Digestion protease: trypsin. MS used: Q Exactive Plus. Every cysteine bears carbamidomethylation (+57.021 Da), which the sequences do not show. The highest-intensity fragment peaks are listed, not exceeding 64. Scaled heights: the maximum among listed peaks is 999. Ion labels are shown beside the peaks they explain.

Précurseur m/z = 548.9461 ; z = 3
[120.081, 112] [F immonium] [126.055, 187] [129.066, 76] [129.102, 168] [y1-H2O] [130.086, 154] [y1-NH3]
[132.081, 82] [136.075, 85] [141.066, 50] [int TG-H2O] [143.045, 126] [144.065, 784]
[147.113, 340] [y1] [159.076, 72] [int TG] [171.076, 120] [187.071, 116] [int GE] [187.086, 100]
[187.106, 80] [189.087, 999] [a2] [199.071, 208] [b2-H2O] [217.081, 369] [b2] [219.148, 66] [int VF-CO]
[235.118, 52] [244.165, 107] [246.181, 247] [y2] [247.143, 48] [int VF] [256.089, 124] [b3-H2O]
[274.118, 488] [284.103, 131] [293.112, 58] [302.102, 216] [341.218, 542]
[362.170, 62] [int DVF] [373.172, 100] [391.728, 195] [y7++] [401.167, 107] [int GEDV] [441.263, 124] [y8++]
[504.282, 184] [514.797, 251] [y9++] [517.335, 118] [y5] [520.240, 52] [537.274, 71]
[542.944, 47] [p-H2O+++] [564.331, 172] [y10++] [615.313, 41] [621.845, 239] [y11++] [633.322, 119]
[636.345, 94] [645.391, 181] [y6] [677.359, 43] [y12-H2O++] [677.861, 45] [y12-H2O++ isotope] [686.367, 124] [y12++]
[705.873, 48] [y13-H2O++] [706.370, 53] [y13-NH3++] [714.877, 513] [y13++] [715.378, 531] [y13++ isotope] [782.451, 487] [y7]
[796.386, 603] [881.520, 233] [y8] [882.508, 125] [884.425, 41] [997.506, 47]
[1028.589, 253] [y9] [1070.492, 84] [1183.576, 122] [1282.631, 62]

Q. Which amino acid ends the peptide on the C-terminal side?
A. K (lysine).

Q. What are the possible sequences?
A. DTGEDVFVHQSAIVK 99%
Likely interfering peptide: DWYEYPPK (2+), giving 244.165 [y2] | 341.218 [y3] | 504.282 [y4] | 633.322 [y5] | 796.386 [y6]